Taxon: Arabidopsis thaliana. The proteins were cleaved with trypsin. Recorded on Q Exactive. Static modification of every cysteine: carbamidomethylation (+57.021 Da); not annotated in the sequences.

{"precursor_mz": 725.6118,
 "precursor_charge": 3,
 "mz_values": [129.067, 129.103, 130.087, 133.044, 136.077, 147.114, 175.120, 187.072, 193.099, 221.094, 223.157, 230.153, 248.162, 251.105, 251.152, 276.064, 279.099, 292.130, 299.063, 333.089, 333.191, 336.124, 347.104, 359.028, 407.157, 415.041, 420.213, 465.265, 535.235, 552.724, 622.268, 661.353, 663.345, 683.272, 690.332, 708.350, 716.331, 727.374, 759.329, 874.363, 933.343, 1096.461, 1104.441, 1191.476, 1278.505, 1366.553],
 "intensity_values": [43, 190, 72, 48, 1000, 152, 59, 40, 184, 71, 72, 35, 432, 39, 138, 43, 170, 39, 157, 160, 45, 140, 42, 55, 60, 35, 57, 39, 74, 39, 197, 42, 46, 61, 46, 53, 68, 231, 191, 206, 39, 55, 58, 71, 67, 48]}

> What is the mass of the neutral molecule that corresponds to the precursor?
2173.814 Da, found by subtracting 1.00728 from the m/z and multiplying the difference by 3.

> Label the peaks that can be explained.
y1 147.114, y2 248.162, y4 420.213, y5 535.235, y6 622.268, y7 759.329, y8 874.363, y10 1104.441, y10^2 552.724, y11 1191.476, y12 1278.505, y13^2 683.272, b2 129.067, b3 292.130, b4 407.157, y1-H2O 129.103, y1-NH3 130.087, y2-H2O 230.153, y18-H2O^2 933.343, int(DA) 187.072, int(GY-CO) 193.099, int(GY) 221.094, int(YD-CO) 251.105, int(CD) 276.064, int(YD) 279.099, int(DGC) 333.089, int(CDA) 347.104, C(cam) immonium 133.044, Y immonium 136.077

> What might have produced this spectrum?
1. AGYDGCDASSSTEN(deam)HSDGDTK, very strong, 98%

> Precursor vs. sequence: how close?
The error is +7.2 ppm, given a calculated m/z of 725.6065.

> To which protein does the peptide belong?
Uclacyanin-2 (At2g44790, O80517), residues 73 to 93; it is shared, with other genes numbering 2.

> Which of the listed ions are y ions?
y1, y2, y4, y5, y6, y7, y8, y10, y11, y12 and y13.

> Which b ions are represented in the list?
b2, b3 and b4.